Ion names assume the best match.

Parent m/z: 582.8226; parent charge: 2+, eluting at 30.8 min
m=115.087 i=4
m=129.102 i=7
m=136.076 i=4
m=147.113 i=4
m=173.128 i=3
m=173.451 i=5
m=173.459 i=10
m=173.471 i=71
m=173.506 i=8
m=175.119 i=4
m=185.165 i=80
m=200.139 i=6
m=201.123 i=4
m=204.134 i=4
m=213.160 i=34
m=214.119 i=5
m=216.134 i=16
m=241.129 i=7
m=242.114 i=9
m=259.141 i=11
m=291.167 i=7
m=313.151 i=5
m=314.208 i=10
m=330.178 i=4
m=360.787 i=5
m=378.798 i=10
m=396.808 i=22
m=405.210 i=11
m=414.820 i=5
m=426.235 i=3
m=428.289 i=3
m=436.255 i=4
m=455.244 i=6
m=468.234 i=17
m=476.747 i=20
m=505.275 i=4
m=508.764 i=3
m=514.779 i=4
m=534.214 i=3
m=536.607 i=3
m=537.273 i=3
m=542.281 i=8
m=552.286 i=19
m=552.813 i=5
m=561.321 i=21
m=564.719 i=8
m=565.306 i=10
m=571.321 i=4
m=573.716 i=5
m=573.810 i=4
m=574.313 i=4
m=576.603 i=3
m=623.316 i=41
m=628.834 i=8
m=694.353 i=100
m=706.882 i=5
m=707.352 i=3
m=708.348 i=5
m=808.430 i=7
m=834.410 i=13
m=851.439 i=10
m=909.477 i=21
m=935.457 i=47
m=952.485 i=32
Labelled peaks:
129.102  y(1)-H2O
147.113  y(1)
173.128  int(VT-CO)
185.165  a(2)
201.123  int(VT)
204.134  y(2)
213.160  b(2)
241.129  int(TR[+0.9840]-H2O)
259.141  int(TR[+0.9840])
291.167  y(3)
314.208  b(3)
330.178  int(TR[+0.9840]A)
405.210  y(4)
468.234  y(9)-NH3^2
476.747  y(9)^2
574.313  prec-NH3^2
623.316  y(6)
694.353  y(7)
834.410  y(8)-NH3
851.439  y(8)
935.457  y(9)-NH3
952.485  y(9)
Possible peptides:
1. LVTR[+0.9840]AAFNSGK, 90%
Modified residues: citrullination on R4
Molecular formula: C51H85N15O16
Intensity explained: 56%
Bonds covered: 8 of 10
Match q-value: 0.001
Measured neutral mass: 1163.631 Da

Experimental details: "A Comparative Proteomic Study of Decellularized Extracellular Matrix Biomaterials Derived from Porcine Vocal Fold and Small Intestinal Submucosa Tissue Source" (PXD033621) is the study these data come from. The sample was prepared from Sus scrofa. Recorded for this sample: material: vocal fold; treatment: decellularized. The protein sample was treated with trypsin for digestion. Instrument of acquisition: Orbitrap Fusion.